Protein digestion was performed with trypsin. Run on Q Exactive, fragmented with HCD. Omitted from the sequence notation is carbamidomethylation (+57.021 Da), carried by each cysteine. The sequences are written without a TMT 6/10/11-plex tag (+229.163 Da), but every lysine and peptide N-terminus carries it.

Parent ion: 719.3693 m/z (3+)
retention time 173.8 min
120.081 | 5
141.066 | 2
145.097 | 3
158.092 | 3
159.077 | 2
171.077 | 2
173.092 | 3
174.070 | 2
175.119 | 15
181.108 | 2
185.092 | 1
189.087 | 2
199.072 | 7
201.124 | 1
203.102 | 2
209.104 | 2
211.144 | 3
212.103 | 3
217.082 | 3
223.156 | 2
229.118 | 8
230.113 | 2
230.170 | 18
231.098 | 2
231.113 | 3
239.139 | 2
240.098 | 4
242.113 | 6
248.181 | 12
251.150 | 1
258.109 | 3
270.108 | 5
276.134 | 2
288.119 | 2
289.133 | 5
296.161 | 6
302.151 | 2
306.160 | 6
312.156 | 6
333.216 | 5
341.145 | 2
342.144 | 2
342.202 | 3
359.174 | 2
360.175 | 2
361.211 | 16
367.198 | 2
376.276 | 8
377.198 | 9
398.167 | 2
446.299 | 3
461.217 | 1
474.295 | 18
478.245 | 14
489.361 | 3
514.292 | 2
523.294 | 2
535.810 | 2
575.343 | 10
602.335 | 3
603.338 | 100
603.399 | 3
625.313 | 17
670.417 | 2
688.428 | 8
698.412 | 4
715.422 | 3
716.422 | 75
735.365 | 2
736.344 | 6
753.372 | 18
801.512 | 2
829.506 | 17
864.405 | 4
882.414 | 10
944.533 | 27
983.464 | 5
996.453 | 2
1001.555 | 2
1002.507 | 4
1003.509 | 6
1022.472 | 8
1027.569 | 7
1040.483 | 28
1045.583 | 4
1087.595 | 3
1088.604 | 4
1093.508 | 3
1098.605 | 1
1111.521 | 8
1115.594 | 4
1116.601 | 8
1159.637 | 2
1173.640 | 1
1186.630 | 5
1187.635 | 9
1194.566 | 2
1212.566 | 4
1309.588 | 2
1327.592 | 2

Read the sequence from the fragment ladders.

The 3+ precursor ion, m/z 719.3693, has neutral mass 2155.086 Da.

y ions in order from the C-terminus, measured from water plus a proton (19.018):
y1 175.119: +156.101 = R
y2 306.160: +131.041 = M
y3 377.198: +71.038 = A
y4 478.245: +101.047 = T
y5 625.313: +147.068 = F
y6 753.372: +128.059 = Q
y7 882.414: +129.042 = E
y8 983.464: +101.050 = T
y9 1040.483: +57.019 = G
y10 1111.521: +71.038 = A
y11 1212.566: +101.045 = T
y12 1327.592: +115.026 = D
The gap from the last y ion to the whole peptide (MH+) is 828.50, which corresponds to a stretch that the mass alone does not identify

Starting from a proton (1.007), the b series reads from the N-terminus:
b1 361.211: +360.204 = M with the terminal +229.16
b2 474.295: +113.084 = L/I
b3 603.338: +129.043 = E
b4 716.422: +113.084 = L/I
b5 829.506: +113.084 = L/I
b6 944.533: +115.027 = D
b7 1045.583: +101.050 = T
b ion 1173.640: +128.057 = possibly Q, or A + G (order not shown)

The matched sequence, MLEILDTAGTEQFTAMR, has a theoretical mass of 2155.086 Da. The mass differences alone cannot distinguish L from I.

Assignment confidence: near certain
Fragment annotation: 603.338 (b_3), 716.422 (b_4), 1040.483 (y_9), 944.533 (b_6), 474.295 (b_2), 230.170 (intact tag), 753.372 (y_6), 829.506 (b_5), 625.313 (y_5), 361.211 (b_1), 175.119 (y_1), 478.245 (y_4), 882.414 (y_7), 575.343 (a_3), 377.198 (y_3), 688.428 (a_4), 1022.472 (y_9-18), 229.118 (LD internal), 1111.521 (y_10), 199.072 (DT-18 internal), 1027.569 (b_7-18), 306.160 (y_2), 736.344 (y_6-17), 983.464 (y_8), 270.108 (DTA-18 internal), 333.216 (a_1), 289.133 (y_2-17), 120.081 (imm(F)), 864.405 (y_7-18), 240.098 (EQ-18 internal), 1212.566 (y_11), 1045.583 (b_7), 698.412 (b_4-18), 1093.508 (y_10-18), 217.082 (DT internal), 231.113 (y_4-17^2+), 158.092 (y_1-17), 258.109 (EQ internal), 145.097 (TA-28 internal), 173.092 (TA internal), 342.202 (ILD internal), 212.103 (TAG-18 internal), 446.299 (a_2), 1309.588 (y_12-18), 159.077 (GT internal), 141.066 (GT-18 internal), 1327.592 (y_12), 189.087 (DT-28 internal), 1194.566 (y_11-18), 231.098 (TE internal), 230.113 (TAG internal), 203.102 (TE-28 internal), 288.119 (DTA internal), 735.365 (y_6-18), 801.512 (a_5), 276.134 (QF internal), 1098.605 (b_8-18), 1173.640 (b_9), 461.217 (y_4-17), 201.124 (LD-28 internal)